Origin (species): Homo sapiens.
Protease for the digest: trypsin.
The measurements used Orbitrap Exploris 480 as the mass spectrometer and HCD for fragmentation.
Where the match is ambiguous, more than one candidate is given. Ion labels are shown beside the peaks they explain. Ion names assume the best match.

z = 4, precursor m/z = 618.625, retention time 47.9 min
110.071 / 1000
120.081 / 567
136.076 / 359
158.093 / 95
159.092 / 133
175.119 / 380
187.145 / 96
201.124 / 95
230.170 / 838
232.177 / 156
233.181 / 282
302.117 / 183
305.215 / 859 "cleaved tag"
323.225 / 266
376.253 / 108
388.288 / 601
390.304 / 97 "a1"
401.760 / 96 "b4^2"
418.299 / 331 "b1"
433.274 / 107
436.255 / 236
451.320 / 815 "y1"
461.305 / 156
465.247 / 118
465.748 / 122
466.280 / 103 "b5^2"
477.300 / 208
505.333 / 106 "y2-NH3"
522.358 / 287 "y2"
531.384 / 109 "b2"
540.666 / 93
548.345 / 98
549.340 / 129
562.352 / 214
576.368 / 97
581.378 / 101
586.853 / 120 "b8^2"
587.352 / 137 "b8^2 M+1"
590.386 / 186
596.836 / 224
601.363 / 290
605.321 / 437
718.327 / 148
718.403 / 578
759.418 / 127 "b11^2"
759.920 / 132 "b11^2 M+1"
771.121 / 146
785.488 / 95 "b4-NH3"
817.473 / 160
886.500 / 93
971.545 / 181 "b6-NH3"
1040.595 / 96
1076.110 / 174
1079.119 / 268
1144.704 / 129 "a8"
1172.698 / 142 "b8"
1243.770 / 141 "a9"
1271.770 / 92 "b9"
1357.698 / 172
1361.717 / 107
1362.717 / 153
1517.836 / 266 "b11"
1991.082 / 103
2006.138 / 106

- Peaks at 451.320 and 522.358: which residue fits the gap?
  The residue matching the gap of 71.038 is alanine (A), residue mass 71.037.

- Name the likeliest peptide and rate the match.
  (+304.21)-LIRDEGLAVMDK(+304.21)AK(+304.21) [very strong]

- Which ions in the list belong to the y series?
  y1 and y2.

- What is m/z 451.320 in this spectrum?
  For m/z 451.320, the assignment is y1: the last residue (K), charge 1+.

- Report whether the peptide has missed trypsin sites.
  Uncut after R3 and K12; total 2.

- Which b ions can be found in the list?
  b1, b2, b4, b5, b8, b9 and b11.